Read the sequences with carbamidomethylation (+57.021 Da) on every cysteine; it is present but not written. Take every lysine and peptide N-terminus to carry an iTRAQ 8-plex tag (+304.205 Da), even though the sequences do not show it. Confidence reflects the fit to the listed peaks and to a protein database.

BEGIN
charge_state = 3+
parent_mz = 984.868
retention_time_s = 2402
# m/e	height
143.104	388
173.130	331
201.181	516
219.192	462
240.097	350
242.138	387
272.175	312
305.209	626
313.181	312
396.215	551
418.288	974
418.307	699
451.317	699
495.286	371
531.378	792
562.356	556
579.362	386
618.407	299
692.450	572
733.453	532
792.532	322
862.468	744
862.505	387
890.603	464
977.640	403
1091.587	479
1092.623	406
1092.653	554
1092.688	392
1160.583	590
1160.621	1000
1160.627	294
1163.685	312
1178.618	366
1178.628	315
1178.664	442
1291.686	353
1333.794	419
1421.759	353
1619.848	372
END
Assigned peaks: 305.21 = intact tag; 313.18 = AGLA internal; 418.29 = b1; 451.32 = y1; 531.38 = b2; 562.36 = y2-17; 579.36 = y2; 618.41 = b3; 692.45 = y3; 733.45 = b4; 862.47 = b5; 890.60 = y5; 977.64 = y6; 1091.59 = b7; 1092.65 = y7; 1160.62 = b8-18; 1163.69 = y8; 1178.62 = b8; 1291.69 = b9; 1333.79 = y10; 1619.85 = b12
Candidates:
1. LLSDETQSIEQAGLAN[Deamidated]SVVIQK | 98%
Intensity explained: 59%
Bonds covered: 16 of 21
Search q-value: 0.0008
Observed mass: 2951.582 Da
Order not shown by the fragments: T6-Q7, E10-A12, G13-L14

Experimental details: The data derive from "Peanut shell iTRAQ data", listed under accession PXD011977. Species: Arachis hypogaea. Experimental condition: run type: fraction series; material: shell; extract: high-pH reversed-phase peptide fraction; itraq channels: mixed treatment conditions. Digestion of the proteins employed trypsin. Tandem mass spectra were obtained on TripleTOF 5600.